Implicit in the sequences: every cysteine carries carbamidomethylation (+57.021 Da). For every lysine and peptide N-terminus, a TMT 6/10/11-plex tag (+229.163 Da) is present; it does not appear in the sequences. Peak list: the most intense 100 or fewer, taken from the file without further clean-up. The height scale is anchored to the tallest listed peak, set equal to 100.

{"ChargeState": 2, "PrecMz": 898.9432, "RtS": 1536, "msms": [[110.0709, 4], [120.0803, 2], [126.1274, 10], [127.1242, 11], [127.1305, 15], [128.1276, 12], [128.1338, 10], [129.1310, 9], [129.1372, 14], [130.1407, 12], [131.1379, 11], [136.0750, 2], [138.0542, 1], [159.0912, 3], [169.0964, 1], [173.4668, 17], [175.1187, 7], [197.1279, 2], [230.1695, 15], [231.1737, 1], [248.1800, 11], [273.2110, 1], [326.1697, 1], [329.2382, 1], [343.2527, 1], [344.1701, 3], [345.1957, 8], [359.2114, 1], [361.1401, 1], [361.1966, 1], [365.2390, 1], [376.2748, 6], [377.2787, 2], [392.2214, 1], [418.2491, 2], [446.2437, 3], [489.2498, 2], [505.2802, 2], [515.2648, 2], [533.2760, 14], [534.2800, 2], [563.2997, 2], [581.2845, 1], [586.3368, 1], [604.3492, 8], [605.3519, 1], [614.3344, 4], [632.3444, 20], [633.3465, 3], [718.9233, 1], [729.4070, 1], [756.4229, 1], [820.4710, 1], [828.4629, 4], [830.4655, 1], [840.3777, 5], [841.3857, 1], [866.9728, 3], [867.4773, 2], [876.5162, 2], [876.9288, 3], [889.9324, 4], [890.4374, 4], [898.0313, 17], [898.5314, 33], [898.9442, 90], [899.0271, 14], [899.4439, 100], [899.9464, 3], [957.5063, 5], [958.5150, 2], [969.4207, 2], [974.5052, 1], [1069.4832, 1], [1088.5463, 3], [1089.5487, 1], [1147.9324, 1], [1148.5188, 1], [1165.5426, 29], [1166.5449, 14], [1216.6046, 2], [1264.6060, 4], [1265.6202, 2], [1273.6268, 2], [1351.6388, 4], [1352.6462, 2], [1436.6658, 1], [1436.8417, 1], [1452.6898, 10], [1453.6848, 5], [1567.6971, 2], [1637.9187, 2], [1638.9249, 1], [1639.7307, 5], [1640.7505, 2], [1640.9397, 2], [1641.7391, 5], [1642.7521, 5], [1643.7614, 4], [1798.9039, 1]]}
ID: DTSVPVEMQGYWR - 0.99
Modifications: only the fixed ones; Theoretical neutral mass: 1795.8766 Da; Matched intensity: 75%; Bonds covered: 11 of 12; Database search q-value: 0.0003; Precursor neutral mass: 1795.872 Da; Residues whose order the peaks leave open: P5-V6
Peak assignments: 175.1187 y1 +R; 361.1966 y2 +W; 581.2845 y4 +GY; 840.3777 y6 +MQ; 969.4207 y7 +E; 1165.5426 y9 +PV; 1264.6060 y10 +V; 1351.6388 y11 +S; 1452.6898 y12 +T; 345.1957 b1 +D; 446.2437 b2 +T; 533.2760 b3 +S; 632.3444 b4 +V; 828.4629 b6 +PV; 957.5063 b7 +E; 1088.5463 b8 +M; 1216.6046 b9 +Q; 1273.6268 b10 +G; 344.1701 y2-NH3; 1148.5188 y9-NH3; 515.2648 b3-H2O; 614.3344 b4-H2O; 418.2491 a2; 505.2802 a3; 604.3492 a4; 889.9324 precursor-H2O²⁺; 898.9442 precursor²⁺; 197.1279 internal-VP; 326.1697 internal-PVE; 136.0750 Y immonium; 159.0912 W immonium; 230.1695 tag ion; 126.1274 reporter; 127.1242 reporter; 127.1305 reporter; 128.1276 reporter; 128.1338 reporter; 129.1310 reporter; 129.1372 reporter; 130.1407 reporter; 131.1379 reporter; 231.1737 tag ion iso1; 534.2800 b3 iso1; 605.3519 a4 iso1; 633.3465 b4 iso1; 841.3857 y6 iso1; 890.4374 precursor-H2O²⁺ iso1; 899.4439 precursor²⁺ iso1; 899.9464 precursor²⁺ iso2; 958.5150 b7 iso1; 1089.5487 b8 iso1; 1166.5449 y9 iso1; 1265.6202 y10 iso1; 1352.6462 y11 iso1; 1453.6848 y12 iso1

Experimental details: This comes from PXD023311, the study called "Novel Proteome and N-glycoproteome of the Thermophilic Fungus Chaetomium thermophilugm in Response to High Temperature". Taxon: Thermochaetoides thermophila. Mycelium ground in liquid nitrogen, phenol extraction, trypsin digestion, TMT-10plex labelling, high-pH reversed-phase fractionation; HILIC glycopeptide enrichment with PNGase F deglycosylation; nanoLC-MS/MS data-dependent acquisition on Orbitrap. Experimental condition: strain: CGMCC 3.17990; material: mycelium; medium: CCM medium; time: 3 days growth; temperature: 30, 50 and 55 °C mixed in one TMT set; fraction: 18. The peptides result from digestion with trypsin. Precursors were fragmented using HCD; instrument: Q Exactive Plus.